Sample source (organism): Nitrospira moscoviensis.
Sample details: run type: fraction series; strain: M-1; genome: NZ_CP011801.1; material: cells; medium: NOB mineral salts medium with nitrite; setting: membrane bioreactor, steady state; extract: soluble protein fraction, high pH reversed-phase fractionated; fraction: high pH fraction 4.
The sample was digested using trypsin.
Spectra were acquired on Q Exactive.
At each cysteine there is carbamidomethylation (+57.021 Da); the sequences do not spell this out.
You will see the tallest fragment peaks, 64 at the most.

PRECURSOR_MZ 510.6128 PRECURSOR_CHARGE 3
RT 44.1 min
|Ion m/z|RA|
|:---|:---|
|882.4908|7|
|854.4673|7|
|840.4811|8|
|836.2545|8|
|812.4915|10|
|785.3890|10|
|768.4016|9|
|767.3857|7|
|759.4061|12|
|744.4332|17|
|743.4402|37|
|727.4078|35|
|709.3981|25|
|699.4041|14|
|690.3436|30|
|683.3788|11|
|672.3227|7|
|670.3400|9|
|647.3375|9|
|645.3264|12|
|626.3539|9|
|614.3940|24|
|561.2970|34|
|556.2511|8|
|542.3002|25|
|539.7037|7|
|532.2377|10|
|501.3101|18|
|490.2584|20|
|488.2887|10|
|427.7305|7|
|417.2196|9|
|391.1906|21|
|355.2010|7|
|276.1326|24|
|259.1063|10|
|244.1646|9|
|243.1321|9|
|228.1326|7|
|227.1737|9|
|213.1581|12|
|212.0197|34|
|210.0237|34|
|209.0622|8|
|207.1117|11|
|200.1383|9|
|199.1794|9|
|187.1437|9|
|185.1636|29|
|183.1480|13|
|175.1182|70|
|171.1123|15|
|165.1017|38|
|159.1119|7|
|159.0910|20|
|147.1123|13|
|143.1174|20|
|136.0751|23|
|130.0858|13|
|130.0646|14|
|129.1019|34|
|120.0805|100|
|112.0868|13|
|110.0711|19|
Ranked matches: {"RPISTATIEAVTDR": 0.99}
PTMs: none
Intensity explained: 26%
Taxon: Nitrospira moscoviensis
Measured neutral mass: 1528.817 Da
Explained peaks: y1+ 175.1182 | y3+ 391.1906 | y4+ 490.2584 | y5+ 561.2970 | y6+ 690.3436 | b6+ 626.3539 | b7+ 727.4078 | b8+ 840.4811 | y6-H2O+ 672.3227 | b7-H2O+ 709.3981 | b7-H2O++ 355.2010 | a8+ 812.4915 | immonium R-NH3 112.0868